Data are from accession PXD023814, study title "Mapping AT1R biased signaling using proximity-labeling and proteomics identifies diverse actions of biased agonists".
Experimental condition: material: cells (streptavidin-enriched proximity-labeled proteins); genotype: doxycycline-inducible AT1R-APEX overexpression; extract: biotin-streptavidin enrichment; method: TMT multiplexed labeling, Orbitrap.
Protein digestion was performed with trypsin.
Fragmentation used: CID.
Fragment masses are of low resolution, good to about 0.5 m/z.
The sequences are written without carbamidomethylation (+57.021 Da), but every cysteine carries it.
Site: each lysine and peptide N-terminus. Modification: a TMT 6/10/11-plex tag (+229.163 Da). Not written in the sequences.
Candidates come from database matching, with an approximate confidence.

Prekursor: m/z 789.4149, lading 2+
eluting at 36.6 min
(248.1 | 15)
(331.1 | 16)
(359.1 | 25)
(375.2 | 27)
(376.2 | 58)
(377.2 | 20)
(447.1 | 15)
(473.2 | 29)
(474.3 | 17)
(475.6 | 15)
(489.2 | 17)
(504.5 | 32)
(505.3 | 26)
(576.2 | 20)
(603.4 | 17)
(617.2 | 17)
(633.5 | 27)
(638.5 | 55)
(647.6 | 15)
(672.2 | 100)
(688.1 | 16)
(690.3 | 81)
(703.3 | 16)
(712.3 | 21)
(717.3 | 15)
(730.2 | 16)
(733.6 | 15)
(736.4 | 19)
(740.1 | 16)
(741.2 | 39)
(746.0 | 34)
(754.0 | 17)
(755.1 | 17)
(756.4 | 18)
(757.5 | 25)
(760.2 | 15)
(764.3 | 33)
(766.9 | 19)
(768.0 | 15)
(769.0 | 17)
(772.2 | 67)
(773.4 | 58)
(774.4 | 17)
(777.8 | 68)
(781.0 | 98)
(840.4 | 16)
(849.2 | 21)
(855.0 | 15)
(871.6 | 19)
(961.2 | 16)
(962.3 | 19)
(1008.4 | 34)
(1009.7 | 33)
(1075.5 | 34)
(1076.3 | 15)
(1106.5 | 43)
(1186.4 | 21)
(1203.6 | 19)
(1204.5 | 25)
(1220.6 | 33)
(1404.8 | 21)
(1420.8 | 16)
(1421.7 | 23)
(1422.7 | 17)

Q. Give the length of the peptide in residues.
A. 11 residues.

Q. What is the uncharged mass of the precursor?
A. Using (m/z − 1.00728) × 2, the mass is 1576.815 Da.

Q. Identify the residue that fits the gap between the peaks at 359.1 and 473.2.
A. They sit 114.1 apart, and that matches asparagine (N) (residue mass 114.0).

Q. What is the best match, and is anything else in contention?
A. ENPFMLLEAER [confident, 99%]

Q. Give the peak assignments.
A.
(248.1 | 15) ?
(331.1 | 16) a1+
(359.1 | 25) b1+
(375.2 | 27) y3+
(376.2 | 58) ?
(377.2 | 20) ?
(447.1 | 15) ?
(473.2 | 29) b2+
(474.3 | 17) ?
(475.6 | 15) ?
(489.2 | 17) ?
(504.5 | 32) y4+
(505.3 | 26) ?
(576.2 | 20) ?
(603.4 | 17) ?
(617.2 | 17) y5+
(633.5 | 27) ?
(638.5 | 55) ?
(647.6 | 15) ?
(672.2 | 100) ?
(688.1 | 16) ?
(690.3 | 81) ?
(703.3 | 16) ?
(712.3 | 21) y6-H2O+
(717.3 | 15) b4+
(730.2 | 16) y6+
(733.6 | 15) ?
(736.4 | 19) ?
(740.1 | 16) ?
(741.2 | 39) ?
(746.0 | 34) ?
(754.0 | 17) ?
(755.1 | 17) ?
(756.4 | 18) ?
(757.5 | 25) ?
(760.2 | 15) ?
(764.3 | 33) ?
(766.9 | 19) ?
(768.0 | 15) ?
(769.0 | 17) ?
(772.2 | 67) ?
(773.4 | 58) ?
(774.4 | 17) ?
(777.8 | 68) ?
(781.0 | 98) ?
(840.4 | 16) ?
(849.2 | 21) ?
(855.0 | 15) ?
(871.6 | 19) ?
(961.2 | 16) ?
(962.3 | 19) ?
(1008.4 | 34) y8+
(1009.7 | 33) ?
(1075.5 | 34) ?
(1076.3 | 15) ?
(1106.5 | 43) ?
(1186.4 | 21) ?
(1203.6 | 19) b8+
(1204.5 | 25) ?
(1220.6 | 33) ?
(1404.8 | 21) ?
(1420.8 | 16) ?
(1421.7 | 23) ?
(1422.7 | 17) ?

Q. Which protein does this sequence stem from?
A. Taperin (TPRN, Q4KMQ1), residues 58 to 68.

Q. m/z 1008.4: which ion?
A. The signal at m/z 1008.4 corresponds to y8+, namely the last 8 residues (FMLLEAER), charge 1+.

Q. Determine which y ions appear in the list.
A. y3, y4, y5, y6 and y8.

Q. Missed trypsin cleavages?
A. No.